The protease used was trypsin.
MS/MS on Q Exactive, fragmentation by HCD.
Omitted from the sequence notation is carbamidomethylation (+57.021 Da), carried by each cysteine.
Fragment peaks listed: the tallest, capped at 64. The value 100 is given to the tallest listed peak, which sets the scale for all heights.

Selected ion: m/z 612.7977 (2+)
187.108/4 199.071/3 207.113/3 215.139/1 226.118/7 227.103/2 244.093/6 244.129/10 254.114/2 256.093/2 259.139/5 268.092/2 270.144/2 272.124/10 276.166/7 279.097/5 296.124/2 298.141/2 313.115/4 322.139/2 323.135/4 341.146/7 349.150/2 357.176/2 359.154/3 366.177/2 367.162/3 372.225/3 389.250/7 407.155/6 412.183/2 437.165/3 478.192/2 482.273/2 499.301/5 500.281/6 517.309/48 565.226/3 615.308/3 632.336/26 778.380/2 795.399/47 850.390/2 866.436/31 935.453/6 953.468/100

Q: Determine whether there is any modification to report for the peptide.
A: No modifications to list.

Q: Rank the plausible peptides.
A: DGVSAYDQLTR 99%

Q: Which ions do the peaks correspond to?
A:
y8	953.468
y4	517.309
y6	795.399
y7	866.436
y5	632.336
a3	244.129
b3	272.124
y2	276.166
y3	389.250
b4-H2O	341.146
y4-NH3	500.281
internal DQ	244.093
y8-H2O	935.453
internal YDQ	407.155
internal YD	279.097
y2-NH3	259.139
y4-H2O	499.301
internal VS	187.108
b4	359.154
internal SAYD	437.165
y3-NH3	372.225
y5-NH3	615.308
internal SAY	322.139
b5-H2O	412.183
b3-H2O	254.114
internal DQL	357.176
internal AYDQ	478.192
internal LT	215.139